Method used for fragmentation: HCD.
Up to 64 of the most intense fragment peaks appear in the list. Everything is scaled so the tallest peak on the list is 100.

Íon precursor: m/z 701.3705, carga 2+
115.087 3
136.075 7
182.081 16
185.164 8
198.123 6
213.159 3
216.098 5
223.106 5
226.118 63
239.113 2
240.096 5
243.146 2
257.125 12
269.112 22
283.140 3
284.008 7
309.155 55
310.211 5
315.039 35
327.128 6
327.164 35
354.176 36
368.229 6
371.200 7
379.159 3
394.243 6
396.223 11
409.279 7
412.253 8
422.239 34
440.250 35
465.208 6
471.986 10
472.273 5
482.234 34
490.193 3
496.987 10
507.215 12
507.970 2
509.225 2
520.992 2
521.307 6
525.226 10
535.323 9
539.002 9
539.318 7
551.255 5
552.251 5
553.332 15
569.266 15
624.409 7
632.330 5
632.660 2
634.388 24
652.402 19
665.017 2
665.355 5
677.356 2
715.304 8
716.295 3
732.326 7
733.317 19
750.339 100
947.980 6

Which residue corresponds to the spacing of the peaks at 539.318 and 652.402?
Spacing 113.084 -> leucine or isoleucine (L/I), residue mass 113.084.

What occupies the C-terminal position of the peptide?
The residue is tyrosine (Y).

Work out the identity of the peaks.
182.081 y1+ +Y
269.112 y2+ +S
525.226 y4+ +QQ
750.339 y6+ +PQ
213.159 b2+ +LV
310.211 b3+ +P
539.318 b5+ +QT
652.402 b6+ +I
379.159 y3-H2O+
507.215 y4-H2O+
732.326 y6-H2O+
733.317 y6-NH3+
521.307 b5-H2O+
634.388 b6-H2O+
185.164 a2+
624.409 a6+
309.155 internal PQT-H2O
327.164 internal PQT
354.176 internal PQQ
440.250 internal PQTI
482.234 internal PQQQ
569.266 internal PQQQS
665.355 internal PQTIPQ
136.075 immonium Y

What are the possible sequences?
LVPQTIPQQQSY [0.99]

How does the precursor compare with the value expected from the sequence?
The theoretical value, m/z 701.3723, yields a relative error of -2.5 ppm.